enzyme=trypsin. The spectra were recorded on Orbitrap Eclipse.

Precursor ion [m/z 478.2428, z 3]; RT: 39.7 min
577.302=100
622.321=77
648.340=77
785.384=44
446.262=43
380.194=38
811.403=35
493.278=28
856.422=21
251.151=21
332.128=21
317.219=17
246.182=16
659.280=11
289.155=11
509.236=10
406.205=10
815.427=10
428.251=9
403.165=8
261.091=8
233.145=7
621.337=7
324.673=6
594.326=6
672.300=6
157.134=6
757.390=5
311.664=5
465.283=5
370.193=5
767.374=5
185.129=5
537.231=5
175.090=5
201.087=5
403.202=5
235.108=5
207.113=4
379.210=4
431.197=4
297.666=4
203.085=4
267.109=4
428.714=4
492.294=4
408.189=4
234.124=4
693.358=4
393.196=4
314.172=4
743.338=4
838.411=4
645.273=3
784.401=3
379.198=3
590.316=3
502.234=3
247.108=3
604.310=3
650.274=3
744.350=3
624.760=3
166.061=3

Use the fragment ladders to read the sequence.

Neutral precursor mass: 1431.707 Da, from m/z 478.2428 at charge 3+.

y series, read from the C-terminus, starting from water plus a proton (19.018):
y2 246.182: +227.164 = perhaps K + V (order unknown)
y3 317.219: +71.037 = A
y4 446.262: +129.043 = E
y5 577.302: +131.040 = M
y6 648.340: +71.038 = A
y7 811.403: +163.063 = Y
The gap from the last y ion to the whole peptide (MH+) is 621.31, which corresponds to a gap of unknown composition

b ladder, starting at 1.007 for a proton, read from the N-terminus:
b2 251.151: +250.144 = perhaps H + L/I (order unknown)
b3 380.194: +129.043 = maybe E
b4 493.278: +113.084 = L/I
b5 622.321: +129.043 = E
b6 785.384: +163.063 = Y
b7 856.422: +71.038 = A

Result: <250.144><129.043>LEYAMEA<227.164>, incomplete where a mass is shown. Any L could be I.

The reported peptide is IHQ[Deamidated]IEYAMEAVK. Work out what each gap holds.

250.144 Da is IH, whose residues add up to 250.143.
129.043 Da is Q[Deamidated], whose residues add up to 129.043.
227.164 Da is VK, whose residues add up to 227.163.
The whole peptide comes to 1431.707 Da, against 1431.707 measured.

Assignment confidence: 98%
Fragment matches: y2 = 246.182 | y3 = 317.219 | y4 = 446.262 | y5 = 577.302 | y5^2+ = 289.155 | y6 = 648.340 | y6^2+ = 324.673 | y7 = 811.403 | y7^2+ = 406.205 | b2 = 251.151 | b3 = 380.194 | b4 = 493.278 | b5 = 622.321 | b5^2+ = 311.664 | b6 = 785.384 | b6^2+ = 393.196 | b7 = 856.422 | b7^2+ = 428.714 | y4-18 = 428.251 | b5-18 = 604.310 | b6-18 = 767.374 | b7-18 = 838.411 | a4 = 465.283 | a5 = 594.326 | a6 = 757.390 | int. AM-28 = 175.090 | int. EA = 201.087 | int. AM = 203.085 | int. YA-28 = 207.113 | int. YA = 235.108 | int. ME = 261.091 | int. HQ[Deamidated] = 267.109 | int. AME = 332.128 | int. AMEA = 403.165 | int. MEAV = 431.197 | int. HQ[Deamidated]IE = 509.236